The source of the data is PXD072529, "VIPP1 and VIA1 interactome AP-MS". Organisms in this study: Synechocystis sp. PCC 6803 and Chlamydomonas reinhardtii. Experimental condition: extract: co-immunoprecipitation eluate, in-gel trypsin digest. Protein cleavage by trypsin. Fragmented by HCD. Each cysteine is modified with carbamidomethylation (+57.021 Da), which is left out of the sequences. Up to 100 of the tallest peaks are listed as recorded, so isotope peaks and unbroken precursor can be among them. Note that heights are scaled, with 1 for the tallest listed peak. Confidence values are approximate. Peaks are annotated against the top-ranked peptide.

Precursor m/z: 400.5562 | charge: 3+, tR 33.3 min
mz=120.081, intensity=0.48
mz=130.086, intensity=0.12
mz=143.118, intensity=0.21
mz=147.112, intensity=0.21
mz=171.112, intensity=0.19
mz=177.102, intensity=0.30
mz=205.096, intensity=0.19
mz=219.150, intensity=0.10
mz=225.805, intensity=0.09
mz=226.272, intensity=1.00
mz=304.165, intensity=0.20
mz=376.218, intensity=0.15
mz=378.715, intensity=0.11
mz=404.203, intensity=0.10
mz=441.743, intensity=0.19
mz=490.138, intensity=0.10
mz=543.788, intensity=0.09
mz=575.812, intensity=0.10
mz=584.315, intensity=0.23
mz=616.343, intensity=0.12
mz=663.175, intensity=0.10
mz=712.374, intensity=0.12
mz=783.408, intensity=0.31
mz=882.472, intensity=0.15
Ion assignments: 147.112 (y(1)), 376.218 (y(4)), 584.315 (y(6)), 712.374 (y(7)), 783.408 (y(8)), 882.472 (y(9)), 441.743 (y(9)^2+), 543.788 (y(11)^2+), 171.112 (b(2)), 616.343 (b(6)), 130.086 (y(1)-NH3), 143.118 (a(2)), 177.102 (GF-CO internal), 205.096 (GF internal), 304.165 (GFV internal), 120.081 (imm. F)
Sequences that fit:
1. LGFVAQHAATGK (confidence 99%)
Modifications: none | Calculated mass: 1198.6459 Da | Intensity explained: 66% | Backbone bonds with an ion: 8 of 11 | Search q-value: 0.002 | Neutral mass: 1198.647 Da | Specificity: one end was not made by the enzyme | Residues the ladder does not order: H7-A8, A9-G11